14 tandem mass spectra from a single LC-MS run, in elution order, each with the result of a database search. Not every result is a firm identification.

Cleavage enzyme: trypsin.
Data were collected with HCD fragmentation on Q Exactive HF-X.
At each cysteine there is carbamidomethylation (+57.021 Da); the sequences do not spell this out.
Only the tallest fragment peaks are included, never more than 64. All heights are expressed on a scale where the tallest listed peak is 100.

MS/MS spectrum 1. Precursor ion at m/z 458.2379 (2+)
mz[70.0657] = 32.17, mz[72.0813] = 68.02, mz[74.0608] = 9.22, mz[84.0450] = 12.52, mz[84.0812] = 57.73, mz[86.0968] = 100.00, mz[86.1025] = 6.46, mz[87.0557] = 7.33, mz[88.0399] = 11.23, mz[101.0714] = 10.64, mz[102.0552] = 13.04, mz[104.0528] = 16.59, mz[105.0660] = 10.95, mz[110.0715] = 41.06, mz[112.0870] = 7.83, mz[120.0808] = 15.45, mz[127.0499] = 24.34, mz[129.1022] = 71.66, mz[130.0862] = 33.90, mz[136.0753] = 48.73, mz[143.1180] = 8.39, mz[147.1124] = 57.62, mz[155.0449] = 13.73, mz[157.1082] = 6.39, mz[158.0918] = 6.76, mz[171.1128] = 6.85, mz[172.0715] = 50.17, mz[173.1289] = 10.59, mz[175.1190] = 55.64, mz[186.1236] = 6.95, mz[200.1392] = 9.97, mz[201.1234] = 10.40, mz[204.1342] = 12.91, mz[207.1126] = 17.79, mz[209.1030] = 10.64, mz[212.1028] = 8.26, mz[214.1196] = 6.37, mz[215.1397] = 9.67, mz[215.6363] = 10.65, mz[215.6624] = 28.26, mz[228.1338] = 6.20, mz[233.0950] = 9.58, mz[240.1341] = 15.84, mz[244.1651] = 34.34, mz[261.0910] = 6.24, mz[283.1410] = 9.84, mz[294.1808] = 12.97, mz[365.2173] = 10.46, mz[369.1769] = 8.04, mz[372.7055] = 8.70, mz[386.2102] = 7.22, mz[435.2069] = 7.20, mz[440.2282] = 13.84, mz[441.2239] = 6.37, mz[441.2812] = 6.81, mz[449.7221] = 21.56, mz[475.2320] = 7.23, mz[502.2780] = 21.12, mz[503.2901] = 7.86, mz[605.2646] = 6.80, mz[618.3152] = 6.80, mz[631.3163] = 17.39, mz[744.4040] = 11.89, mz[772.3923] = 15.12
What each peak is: 84.0450 immonium E-H2O | 84.0812 immonium K-NH3 | 86.0968 immonium L/I | 87.0557 immonium N | 102.0552 immonium E | 110.0715 immonium H | 120.0808 immonium F | 129.1022 y1-H2O | 130.0862 y1-NH3 | 147.1124 y1 | 155.0449 b2-NH3 | 172.0715 b2 | 294.1808 y2 | 365.2173 y3 | 372.7055 y6^2+ | 449.7221 precursor-NH3^2+ | 502.2780 y4 | 605.2646 b6-NH3 | 631.3163 y5 | 744.4040 y6
Proposed peptide: GNLEHAFK (strong)
Formula: C41H62N12O12
Theoretical neutral mass: 914.4610 Da
Matched intensity: 48%
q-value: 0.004

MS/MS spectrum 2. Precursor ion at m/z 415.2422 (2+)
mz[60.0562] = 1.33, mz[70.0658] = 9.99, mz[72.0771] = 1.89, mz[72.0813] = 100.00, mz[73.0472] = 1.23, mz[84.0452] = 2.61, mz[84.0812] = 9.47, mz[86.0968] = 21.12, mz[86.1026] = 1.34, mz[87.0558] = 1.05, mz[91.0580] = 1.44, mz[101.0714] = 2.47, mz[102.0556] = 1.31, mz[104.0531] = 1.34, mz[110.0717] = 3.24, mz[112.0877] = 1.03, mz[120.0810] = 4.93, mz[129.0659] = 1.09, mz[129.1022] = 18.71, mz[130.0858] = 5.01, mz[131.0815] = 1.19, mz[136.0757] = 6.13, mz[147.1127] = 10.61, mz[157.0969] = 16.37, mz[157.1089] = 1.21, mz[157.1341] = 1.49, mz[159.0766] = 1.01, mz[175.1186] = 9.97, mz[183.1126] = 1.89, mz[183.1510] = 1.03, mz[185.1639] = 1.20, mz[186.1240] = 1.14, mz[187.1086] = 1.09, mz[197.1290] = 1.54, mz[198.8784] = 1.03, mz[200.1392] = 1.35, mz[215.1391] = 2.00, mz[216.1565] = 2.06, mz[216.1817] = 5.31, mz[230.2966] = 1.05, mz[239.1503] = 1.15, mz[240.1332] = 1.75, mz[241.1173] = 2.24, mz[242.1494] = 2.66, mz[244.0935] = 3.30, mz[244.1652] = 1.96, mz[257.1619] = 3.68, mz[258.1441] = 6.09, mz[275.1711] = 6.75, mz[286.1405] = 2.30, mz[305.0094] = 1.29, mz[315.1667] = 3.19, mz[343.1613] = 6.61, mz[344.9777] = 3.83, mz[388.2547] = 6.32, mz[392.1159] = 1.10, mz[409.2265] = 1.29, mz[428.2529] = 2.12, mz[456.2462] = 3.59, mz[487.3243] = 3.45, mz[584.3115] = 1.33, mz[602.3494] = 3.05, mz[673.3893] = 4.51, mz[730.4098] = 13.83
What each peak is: 72.0813 immonium V | 84.0452 immonium Q-NH3 | 84.0812 immonium K-NH3 | 86.0968 immonium L/I | 101.0714 immonium Q | 129.0659 internal GA | 129.1022 a2 | 130.0858 y1-NH3 | 147.1127 y1 | 157.0969 b2 | 200.1392 a3 | 242.1494 internal LQ | 244.0935 internal GAD | 244.1652 y4^2+ | 257.1619 y2-H2O | 258.1441 y2-NH3 | 275.1711 y2 | 286.1405 internal ADV | 315.1667 a4 | 343.1613 b4 | 388.2547 y3 | 456.2462 internal DVLQ | 487.3243 y4 | 602.3494 y5 | 673.3893 y6 | 730.4098 y7
Proposed peptide: VGADVLQK (very strong)
Formula: C36H64N10O12
Theoretical neutral mass: 828.4705 Da
Matched intensity: 75%
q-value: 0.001

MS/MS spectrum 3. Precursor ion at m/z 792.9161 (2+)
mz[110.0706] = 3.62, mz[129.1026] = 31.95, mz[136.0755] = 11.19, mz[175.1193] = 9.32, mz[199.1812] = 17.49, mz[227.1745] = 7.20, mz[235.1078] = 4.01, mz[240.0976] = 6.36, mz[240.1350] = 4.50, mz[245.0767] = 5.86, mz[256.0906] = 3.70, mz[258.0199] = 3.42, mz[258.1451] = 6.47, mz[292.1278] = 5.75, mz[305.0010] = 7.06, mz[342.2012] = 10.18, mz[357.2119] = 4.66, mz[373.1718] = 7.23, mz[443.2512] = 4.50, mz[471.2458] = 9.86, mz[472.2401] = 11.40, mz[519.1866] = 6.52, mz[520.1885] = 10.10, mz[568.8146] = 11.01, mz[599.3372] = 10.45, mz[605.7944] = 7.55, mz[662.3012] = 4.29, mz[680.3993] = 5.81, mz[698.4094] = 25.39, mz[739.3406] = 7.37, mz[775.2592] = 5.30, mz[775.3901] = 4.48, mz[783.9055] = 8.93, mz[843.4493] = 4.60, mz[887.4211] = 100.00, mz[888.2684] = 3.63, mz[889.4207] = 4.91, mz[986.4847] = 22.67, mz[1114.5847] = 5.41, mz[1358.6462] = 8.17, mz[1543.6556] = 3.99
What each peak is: 175.1193 y1 | 199.1812 a2 | 227.1745 b2 | 240.1350 internal EK-H2O | 245.0767 internal DE | 258.1451 internal EK | 342.2012 b3 | 357.2119 internal EKV | 373.1718 internal DEK | 443.2512 a4 | 471.2458 b4 | 472.2401 internal DEKV | 599.3372 b5 | 662.3012 y6 | 680.3993 b6-H2O | 698.4094 b6 | 783.9055 precursor-H2O^2+ | 887.4211 y8 | 986.4847 y9 | 1114.5847 y10 | 1358.6462 y12
Proposed peptide: IIDEKVPQATEGER (very strong)
Formula: C67H113N19O25
Theoretical neutral mass: 1583.8155 Da
Matched intensity: 66%
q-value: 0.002

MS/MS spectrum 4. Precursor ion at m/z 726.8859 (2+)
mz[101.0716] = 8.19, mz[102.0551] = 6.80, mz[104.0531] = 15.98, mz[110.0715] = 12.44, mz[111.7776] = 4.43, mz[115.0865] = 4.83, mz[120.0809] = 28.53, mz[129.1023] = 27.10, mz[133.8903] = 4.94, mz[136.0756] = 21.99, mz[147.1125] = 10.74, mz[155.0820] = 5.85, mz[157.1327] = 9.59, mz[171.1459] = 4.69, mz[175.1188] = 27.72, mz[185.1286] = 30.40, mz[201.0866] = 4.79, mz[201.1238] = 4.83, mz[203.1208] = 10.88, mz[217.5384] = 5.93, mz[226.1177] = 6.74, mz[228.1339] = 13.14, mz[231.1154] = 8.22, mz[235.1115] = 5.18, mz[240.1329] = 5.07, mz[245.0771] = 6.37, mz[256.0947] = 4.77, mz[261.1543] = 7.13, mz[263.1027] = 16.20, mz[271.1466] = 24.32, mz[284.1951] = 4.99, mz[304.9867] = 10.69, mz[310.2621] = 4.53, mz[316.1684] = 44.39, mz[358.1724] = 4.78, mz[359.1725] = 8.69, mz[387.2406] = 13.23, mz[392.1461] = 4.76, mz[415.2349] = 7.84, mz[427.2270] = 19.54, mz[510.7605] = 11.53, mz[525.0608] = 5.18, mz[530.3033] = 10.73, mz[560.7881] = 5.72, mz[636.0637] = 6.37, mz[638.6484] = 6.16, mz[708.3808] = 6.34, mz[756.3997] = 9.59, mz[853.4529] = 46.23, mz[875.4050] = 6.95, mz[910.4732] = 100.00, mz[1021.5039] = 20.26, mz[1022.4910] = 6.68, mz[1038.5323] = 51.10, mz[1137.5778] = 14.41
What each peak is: 101.0716 immonium Q | 102.0551 immonium E | 104.0531 immonium M | 155.0820 internal GP | 157.1327 a2 | 175.1188 y1 | 185.1286 b2 | 203.1208 internal MV-CO | 228.1339 internal VQ | 231.1154 internal MV | 316.1684 b3 | 359.1725 internal MVQ | 387.2406 a4 | 415.2349 b4 | 427.2270 y7^2+ | 510.7605 y9-H2O^2+ | 530.3033 y4 | 560.7881 y10-NH3^2+ | 756.3997 y6 | 853.4529 y7 | 910.4732 y8 | 1021.5039 y9-NH3 | 1038.5323 y9
Proposed peptide: IAMVQGPPEQVQR (very strong)
Formula: C62H105N19O19S
Theoretical neutral mass: 1451.7555 Da
Matched intensity: 62%
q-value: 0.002

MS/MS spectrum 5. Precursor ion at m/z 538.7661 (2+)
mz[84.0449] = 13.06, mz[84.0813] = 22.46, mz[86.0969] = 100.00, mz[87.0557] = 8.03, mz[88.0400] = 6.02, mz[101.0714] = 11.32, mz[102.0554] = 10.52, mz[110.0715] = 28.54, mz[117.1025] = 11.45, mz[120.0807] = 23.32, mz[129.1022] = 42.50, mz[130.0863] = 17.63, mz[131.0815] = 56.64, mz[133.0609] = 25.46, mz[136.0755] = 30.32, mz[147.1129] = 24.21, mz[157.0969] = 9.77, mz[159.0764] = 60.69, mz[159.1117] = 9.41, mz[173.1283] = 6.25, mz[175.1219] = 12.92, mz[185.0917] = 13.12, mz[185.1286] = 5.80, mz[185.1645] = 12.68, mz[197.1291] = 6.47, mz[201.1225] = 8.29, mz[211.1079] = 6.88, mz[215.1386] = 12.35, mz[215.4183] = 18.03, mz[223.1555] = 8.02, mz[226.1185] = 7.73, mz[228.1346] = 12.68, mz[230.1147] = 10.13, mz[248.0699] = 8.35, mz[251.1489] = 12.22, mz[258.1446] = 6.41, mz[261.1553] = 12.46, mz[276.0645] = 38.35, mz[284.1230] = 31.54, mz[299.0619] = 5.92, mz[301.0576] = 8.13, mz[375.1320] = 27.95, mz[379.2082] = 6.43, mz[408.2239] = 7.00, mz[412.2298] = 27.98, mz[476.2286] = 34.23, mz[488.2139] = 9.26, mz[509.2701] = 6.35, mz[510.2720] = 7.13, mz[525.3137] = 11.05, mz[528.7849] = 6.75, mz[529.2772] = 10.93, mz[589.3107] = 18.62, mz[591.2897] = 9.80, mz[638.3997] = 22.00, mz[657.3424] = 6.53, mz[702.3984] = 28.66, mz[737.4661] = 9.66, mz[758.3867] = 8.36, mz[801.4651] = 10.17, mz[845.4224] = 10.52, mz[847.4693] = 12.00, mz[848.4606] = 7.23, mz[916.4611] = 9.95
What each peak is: 86.0969 immonium L/I | 88.0400 a1 | 175.1219 y1 | 248.0699 a2 | 276.0645 b2 | 375.1320 b3 | 412.2298 y4-CH4SO | 476.2286 y4 | 488.2139 b4 | 525.3137 y5-CH4SO | 589.3107 y5 | 638.3997 y6-CH4SO | 702.3984 y6 | 737.4661 y7-CH4SO | 801.4651 y7
Proposed peptide: DCVLLPM(ox)GR (moderate)

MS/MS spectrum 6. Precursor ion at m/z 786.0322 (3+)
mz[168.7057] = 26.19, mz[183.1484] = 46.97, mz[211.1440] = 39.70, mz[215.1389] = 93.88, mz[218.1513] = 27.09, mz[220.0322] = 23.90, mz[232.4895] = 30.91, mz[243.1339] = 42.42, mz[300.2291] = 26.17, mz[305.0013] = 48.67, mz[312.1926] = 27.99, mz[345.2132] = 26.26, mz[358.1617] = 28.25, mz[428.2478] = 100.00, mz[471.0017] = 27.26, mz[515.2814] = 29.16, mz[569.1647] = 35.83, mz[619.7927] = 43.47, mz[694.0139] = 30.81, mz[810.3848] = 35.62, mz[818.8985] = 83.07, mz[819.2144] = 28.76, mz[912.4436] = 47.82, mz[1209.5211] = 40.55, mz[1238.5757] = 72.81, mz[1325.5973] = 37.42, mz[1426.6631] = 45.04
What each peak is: 183.1484 internal PI-CO | 211.1440 internal PI | 215.1389 a2 | 243.1339 b2 | 312.1926 internal PIT | 358.1617 b3 | 428.2478 y4 | 515.2814 y5 | 619.7927 y11^2+ | 810.3848 y15-NH3^2+ | 818.8985 y15^2+ | 912.4436 y8 | 1238.5757 y11 | 1325.5973 y12 | 1426.6631 y13
Proposed peptide: LEDGSSMPITSPDNPHYSPPSK (strong)
Formula: C101H154N26O37S
Theoretical neutral mass: 2355.0689 Da
Matched intensity: 68%
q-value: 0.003

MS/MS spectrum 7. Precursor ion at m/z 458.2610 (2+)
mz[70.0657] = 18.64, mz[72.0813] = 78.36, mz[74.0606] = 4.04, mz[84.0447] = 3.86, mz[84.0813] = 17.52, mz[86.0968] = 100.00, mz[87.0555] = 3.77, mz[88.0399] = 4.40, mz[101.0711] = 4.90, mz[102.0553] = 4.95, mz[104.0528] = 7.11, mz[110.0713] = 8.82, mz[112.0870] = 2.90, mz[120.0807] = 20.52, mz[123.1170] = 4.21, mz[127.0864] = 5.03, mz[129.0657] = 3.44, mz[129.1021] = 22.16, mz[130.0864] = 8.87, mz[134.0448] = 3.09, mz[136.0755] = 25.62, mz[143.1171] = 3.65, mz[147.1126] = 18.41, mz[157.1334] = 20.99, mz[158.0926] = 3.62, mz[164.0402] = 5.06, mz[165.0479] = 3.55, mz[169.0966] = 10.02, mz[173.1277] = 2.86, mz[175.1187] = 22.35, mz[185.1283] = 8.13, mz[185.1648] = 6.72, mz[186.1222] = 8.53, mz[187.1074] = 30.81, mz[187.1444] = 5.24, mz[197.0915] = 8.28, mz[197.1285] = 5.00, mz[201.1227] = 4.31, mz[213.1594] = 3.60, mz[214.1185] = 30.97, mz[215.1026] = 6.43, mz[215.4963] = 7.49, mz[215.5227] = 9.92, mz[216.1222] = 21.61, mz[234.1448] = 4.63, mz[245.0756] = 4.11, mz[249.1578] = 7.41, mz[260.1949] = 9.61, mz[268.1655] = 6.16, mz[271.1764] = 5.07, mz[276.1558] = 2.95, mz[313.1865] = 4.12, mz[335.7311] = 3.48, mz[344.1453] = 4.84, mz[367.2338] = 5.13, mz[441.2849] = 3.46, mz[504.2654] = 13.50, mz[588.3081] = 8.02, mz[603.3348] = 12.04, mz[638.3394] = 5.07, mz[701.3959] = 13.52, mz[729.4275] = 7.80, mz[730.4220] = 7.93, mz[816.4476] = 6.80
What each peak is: 72.0813 immonium V | 84.0447 immonium E-H2O | 84.0813 immonium K-NH3 | 86.0968 immonium L/I | 87.0555 immonium N | 88.0399 immonium D | 102.0553 immonium E | 129.1021 y1-H2O | 130.0864 y1-NH3 | 147.1126 y1 | 186.1222 a2 | 187.1074 internal VD-CO | 197.0915 b2-NH3 | 214.1185 b2 | 215.1026 internal VD | 245.0756 internal DE | 260.1949 y2 | 313.1865 b3 | 344.1453 internal VDE | 504.2654 y4 | 603.3348 y5 | 816.4476 y7
Proposed peptide: VNVVDELK (strong)
Formula: C40H70N10O14
Theoretical neutral mass: 914.5073 Da
Matched intensity: 55%
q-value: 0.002

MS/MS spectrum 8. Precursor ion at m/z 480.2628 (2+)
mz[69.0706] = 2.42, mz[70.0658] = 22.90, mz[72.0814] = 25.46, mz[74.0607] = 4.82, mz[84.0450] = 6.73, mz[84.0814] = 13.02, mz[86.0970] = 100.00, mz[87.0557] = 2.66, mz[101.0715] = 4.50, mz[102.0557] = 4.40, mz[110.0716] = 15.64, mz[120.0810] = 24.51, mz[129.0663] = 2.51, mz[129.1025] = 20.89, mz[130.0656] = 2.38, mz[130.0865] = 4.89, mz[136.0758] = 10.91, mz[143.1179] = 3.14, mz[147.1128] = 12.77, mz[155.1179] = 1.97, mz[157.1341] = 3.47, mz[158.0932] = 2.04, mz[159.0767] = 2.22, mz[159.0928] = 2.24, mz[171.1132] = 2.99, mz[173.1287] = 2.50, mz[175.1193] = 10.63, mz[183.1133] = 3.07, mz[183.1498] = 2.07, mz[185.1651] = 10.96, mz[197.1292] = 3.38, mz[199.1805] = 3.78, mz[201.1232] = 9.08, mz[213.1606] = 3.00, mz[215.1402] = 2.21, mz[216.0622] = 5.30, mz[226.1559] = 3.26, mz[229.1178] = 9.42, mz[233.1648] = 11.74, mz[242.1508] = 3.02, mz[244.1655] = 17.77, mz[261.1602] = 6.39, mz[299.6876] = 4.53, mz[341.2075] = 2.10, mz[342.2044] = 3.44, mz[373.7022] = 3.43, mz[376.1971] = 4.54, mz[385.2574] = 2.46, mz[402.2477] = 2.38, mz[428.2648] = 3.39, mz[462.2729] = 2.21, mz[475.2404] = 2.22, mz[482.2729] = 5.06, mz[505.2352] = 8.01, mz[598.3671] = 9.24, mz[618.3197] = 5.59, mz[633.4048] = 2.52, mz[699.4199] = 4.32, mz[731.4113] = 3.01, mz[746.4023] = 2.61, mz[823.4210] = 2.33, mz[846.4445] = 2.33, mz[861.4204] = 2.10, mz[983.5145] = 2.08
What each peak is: no assignments
Proposed peptide: unknown

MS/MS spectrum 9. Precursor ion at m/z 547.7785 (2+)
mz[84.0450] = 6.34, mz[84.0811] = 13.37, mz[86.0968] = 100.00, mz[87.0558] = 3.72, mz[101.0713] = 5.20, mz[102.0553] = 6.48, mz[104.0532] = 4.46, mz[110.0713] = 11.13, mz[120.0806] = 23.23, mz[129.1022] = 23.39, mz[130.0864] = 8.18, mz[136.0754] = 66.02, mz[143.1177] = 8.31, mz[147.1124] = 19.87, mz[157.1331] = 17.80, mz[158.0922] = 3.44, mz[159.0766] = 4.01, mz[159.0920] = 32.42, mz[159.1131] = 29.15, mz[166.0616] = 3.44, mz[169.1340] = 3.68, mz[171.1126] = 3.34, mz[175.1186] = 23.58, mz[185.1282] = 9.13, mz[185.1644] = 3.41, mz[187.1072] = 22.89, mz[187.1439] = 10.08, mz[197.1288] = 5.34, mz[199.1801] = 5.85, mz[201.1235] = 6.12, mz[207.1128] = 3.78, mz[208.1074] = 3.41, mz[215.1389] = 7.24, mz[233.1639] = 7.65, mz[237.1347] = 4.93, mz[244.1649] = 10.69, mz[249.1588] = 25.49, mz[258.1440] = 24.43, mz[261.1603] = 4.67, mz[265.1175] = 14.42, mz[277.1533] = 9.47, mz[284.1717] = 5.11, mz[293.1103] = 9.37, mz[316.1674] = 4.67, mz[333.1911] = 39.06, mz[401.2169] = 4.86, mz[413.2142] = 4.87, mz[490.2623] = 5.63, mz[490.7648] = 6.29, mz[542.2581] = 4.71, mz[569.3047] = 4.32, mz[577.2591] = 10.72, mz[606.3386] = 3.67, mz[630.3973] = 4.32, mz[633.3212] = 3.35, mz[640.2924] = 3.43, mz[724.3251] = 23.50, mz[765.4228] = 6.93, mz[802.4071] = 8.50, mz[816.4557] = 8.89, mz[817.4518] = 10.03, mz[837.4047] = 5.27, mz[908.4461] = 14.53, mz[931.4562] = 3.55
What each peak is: 84.0450 immonium E-H2O | 86.0968 immonium L/I | 102.0553 immonium E | 120.0806 immonium F | 158.0922 y1-NH3 | 159.1131 a2 | 175.1186 y1 | 187.1072 b2 | 258.1440 b3 | 577.2591 y5 | 724.3251 y6 | 837.4047 y7 | 908.4461 y8
Proposed peptide: SVAIFSEADR (moderate)

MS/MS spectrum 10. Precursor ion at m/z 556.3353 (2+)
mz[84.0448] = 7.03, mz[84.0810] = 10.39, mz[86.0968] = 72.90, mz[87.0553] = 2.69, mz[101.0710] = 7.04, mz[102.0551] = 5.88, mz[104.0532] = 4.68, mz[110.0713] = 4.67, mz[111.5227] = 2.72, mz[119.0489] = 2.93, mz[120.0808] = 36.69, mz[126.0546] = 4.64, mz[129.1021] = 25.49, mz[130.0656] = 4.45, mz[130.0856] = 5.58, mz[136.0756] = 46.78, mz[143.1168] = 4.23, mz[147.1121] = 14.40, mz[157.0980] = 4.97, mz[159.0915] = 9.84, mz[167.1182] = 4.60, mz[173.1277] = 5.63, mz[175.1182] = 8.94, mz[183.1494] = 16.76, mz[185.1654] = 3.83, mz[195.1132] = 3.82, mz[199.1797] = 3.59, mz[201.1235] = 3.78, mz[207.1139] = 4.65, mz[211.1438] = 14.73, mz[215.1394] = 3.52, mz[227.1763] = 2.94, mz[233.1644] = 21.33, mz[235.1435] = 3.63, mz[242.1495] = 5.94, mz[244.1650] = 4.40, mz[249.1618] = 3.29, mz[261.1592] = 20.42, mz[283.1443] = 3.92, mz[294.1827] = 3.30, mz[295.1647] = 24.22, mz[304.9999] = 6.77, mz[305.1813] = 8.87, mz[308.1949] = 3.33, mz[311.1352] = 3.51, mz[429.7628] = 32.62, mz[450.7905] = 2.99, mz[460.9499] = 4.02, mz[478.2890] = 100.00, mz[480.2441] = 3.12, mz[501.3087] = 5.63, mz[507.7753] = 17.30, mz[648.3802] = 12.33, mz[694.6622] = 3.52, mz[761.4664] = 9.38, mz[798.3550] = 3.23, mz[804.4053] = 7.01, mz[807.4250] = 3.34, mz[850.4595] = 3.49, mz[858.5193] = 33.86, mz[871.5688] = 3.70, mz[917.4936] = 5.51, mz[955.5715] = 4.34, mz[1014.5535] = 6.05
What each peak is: 86.0968 immonium L/I | 87.0553 immonium N | 120.0808 immonium F | 129.1021 a2 | 157.0980 b2 | 167.1182 internal PP-CO | 175.1182 y1 | 183.1494 internal PL-CO | 195.1132 internal PP | 211.1438 internal PL | 233.1644 internal LF-CO | 261.1592 internal LF | 294.1827 internal VPP | 308.1949 internal PPL | 429.7628 y7^2+ | 478.2890 y8^2+ | 501.3087 y4 | 648.3802 y5 | 761.4664 y6 | 858.5193 y7 | 955.5715 y8
Proposed peptide: GVPPLFVNLR (strong)
Formula: C53H86N14O12
Theoretical neutral mass: 1110.6550 Da
Matched intensity: 60%
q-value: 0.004

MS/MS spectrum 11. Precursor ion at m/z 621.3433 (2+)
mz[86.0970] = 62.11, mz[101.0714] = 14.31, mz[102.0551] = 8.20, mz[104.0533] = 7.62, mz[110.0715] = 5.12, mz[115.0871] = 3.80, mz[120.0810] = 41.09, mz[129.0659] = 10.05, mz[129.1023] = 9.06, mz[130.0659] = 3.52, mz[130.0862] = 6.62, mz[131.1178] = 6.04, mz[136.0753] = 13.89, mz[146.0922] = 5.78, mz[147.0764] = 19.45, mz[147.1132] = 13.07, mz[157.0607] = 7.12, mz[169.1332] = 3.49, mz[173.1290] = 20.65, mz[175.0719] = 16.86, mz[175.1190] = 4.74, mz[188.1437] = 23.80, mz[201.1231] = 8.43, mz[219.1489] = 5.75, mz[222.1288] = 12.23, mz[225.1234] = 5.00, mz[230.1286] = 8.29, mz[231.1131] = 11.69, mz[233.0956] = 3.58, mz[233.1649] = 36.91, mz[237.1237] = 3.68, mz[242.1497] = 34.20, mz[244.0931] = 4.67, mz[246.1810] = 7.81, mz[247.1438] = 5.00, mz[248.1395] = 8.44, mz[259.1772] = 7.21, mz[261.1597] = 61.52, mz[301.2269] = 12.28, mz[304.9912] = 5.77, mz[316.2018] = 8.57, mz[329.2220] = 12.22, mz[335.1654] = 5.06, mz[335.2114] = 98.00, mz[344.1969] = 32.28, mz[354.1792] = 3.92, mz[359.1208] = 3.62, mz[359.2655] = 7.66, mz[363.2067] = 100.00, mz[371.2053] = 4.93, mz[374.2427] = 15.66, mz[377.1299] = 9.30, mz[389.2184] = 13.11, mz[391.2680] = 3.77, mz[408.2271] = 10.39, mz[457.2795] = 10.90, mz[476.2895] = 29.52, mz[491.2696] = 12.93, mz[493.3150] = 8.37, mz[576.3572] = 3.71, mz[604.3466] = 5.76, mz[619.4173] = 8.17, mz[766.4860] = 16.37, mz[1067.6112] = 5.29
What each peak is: no assignments
Proposed peptide: no confident match

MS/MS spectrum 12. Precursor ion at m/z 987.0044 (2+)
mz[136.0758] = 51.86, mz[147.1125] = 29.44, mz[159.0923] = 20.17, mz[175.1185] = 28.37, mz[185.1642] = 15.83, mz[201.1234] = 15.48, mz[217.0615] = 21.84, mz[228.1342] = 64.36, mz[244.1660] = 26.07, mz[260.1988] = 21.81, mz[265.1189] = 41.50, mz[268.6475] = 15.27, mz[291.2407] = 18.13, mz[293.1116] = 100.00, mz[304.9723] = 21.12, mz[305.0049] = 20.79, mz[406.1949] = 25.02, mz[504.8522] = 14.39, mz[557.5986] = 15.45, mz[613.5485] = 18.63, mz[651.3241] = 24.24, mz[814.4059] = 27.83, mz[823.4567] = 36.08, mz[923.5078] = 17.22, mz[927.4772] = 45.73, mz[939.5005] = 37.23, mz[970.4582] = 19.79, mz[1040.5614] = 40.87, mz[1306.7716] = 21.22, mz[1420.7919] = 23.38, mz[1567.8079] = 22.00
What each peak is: 136.0758 immonium Y | 147.1125 y1 | 260.1988 y2 | 265.1189 a2 | 293.1116 b2 | 406.1949 b3 | 651.3241 y5 | 814.4059 y6 | 927.4772 y7 | 1040.5614 y8 | 1567.8079 y13
Proposed peptide: YEIEGQNVILYFDEIK (strong)
Formula: C92H137N19O29
Theoretical neutral mass: 1971.9830 Da
Matched intensity: 48%
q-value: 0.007

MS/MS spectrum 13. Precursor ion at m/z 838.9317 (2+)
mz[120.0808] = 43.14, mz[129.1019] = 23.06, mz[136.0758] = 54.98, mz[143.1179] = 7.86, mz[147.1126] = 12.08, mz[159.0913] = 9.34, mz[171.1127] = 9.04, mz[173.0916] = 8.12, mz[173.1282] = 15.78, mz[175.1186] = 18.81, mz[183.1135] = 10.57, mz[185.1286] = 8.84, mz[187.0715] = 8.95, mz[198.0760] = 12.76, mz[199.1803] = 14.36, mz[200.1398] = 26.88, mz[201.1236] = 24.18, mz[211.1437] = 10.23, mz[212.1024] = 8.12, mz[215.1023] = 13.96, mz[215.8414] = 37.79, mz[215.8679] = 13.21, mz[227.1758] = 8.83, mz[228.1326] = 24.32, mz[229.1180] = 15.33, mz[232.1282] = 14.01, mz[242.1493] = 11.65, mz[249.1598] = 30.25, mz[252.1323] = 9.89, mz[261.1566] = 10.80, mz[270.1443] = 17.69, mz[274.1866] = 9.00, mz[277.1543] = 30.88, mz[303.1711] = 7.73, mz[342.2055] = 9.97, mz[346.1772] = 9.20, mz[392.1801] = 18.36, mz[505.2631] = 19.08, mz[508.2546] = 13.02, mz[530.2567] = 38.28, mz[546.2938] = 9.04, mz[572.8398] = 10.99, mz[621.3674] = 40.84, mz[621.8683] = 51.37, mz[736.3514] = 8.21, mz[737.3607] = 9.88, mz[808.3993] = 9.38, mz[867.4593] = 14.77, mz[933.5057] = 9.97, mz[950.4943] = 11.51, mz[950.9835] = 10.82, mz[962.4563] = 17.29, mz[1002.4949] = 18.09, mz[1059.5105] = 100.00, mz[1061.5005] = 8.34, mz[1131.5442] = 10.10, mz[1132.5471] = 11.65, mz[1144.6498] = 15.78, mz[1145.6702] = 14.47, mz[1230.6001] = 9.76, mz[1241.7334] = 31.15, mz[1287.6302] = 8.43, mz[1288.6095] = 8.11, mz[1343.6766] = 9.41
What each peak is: 120.0808 immonium F | 136.0758 immonium Y | 175.1186 y1 | 249.1598 a2 | 277.1543 b2 | 392.1801 internal YLD | 505.2631 b4 | 508.2546 y4 | 530.2567 y9^2+ | 736.3514 y6 | 962.4563 y8 | 1059.5105 y9 | 1287.6302 y11
Proposed peptide: LYLDLPPELDDAFR (strong)
Formula: C78H117N17O24
Theoretical neutral mass: 1675.8457 Da
Matched intensity: 35%
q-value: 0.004

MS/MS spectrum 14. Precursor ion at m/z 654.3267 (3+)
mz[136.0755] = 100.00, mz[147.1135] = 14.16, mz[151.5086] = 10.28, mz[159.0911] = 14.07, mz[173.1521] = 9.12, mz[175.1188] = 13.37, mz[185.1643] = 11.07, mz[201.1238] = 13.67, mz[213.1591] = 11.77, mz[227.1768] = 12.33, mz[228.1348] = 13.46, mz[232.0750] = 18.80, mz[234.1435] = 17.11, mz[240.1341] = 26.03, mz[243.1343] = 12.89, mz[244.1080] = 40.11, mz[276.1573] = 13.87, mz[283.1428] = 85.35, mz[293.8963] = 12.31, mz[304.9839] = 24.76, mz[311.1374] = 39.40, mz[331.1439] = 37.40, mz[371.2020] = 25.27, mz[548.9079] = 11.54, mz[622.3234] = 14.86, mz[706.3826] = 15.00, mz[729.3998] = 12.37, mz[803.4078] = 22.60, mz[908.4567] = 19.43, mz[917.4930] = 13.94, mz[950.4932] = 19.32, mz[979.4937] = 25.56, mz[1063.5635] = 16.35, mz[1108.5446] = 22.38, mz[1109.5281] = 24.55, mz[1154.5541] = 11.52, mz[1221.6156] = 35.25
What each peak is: 136.0755 immonium Y | 147.1135 y1 | 185.1643 internal VL-CO | 213.1591 internal VL | 232.0750 internal AC | 234.1435 y2 | 243.1343 internal LE | 283.1428 a2 | 311.1374 b2 | 331.1439 internal VAC | 371.2020 y3 | 908.4567 y7 | 979.4937 y8 | 1108.5446 y9 | 1221.6156 y10
Proposed peptide: FYVACVLEAFNYLHSK (very strong)
Formula: C93H133N21O24S
Theoretical neutral mass: 1959.9553 Da
Matched intensity: 57%
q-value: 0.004